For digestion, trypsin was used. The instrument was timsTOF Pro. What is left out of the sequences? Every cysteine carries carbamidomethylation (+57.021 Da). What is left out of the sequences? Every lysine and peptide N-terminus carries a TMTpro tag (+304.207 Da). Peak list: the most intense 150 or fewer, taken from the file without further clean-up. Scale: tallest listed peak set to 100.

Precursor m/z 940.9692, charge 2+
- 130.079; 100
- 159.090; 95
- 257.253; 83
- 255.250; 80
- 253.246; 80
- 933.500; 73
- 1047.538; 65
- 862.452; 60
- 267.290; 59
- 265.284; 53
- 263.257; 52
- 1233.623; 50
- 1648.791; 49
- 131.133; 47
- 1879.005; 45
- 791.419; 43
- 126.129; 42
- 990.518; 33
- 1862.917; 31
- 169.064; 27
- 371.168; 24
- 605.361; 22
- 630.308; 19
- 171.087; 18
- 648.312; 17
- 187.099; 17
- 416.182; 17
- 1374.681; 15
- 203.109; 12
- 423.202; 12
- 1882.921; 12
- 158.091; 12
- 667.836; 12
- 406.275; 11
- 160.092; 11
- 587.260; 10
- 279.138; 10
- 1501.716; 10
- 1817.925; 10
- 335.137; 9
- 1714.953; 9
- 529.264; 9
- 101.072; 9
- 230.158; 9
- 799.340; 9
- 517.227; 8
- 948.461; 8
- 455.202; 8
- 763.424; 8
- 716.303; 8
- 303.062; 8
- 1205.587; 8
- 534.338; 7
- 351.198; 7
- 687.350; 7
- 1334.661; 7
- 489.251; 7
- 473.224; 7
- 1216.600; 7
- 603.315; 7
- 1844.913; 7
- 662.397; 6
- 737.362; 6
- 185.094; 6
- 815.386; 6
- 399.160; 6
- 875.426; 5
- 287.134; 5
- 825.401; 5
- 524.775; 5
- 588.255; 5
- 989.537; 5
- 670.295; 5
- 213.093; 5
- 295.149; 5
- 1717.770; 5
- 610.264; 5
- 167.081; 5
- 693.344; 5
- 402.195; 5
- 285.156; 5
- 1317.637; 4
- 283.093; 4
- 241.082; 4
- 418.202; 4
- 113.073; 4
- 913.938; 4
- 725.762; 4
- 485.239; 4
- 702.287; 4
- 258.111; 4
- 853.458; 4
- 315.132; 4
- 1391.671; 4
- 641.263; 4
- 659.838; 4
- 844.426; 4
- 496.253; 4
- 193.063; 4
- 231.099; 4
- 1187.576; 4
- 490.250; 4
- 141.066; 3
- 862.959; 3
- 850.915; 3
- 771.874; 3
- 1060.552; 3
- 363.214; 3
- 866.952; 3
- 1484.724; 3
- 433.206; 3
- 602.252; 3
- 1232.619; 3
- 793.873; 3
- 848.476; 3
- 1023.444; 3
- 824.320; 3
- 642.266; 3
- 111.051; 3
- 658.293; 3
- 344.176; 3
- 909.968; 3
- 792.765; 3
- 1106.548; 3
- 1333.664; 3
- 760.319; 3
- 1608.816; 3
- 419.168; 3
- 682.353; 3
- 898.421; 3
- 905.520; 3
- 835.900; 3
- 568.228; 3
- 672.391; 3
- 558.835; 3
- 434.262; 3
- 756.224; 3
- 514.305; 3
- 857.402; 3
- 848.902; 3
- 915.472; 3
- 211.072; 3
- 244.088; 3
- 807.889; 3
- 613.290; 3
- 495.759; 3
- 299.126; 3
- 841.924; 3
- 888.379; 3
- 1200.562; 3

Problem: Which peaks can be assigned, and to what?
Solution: 648.312 y(6) | 948.461 y(9) +GGW | 605.361 b(3) +TQA | 791.419 b(5) +GE | 862.452 b(6) +A | 933.500 b(7) +A | 990.518 b(8) +G | 1047.538 b(9) +G | 1233.623 b(10) +W | 1334.661 b(11) +T | 1391.671 b(12) +G | 1648.791 b(14) +QE | 344.176 y(3)-H2O | 473.224 y(4)-NH3 | 529.264 y(5)-H2O | 630.308 y(6)-H2O | 915.472 b(7)-H2O | 1216.600 b(10)-NH3 | 1317.637 b(11)-NH3 | 1374.681 b(12)-NH3 | 1501.716 b(13)-H2O | 763.424 a(5) | 287.134 internal-TGQ | 315.132 internal-GQE | 101.072 immonium Q | 159.090 immonium W | 126.129 reporter ion | 131.133 reporter ion | 160.092 immonium W isotope

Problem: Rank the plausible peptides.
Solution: TQAGEAAGGWTGQETL (prob. 0.99)

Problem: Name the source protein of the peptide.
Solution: Serine hydroxymethyltransferase (Shmt2, G3HW36), residues 34 to 49; the same sequence is also encoded elsewhere (other genes: 1).

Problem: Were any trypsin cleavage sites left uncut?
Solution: None were missed.

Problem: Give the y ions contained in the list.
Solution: y6 and y9.

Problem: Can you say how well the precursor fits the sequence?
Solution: The computed m/z is 940.9691; the error is therefore +0.1 ppm.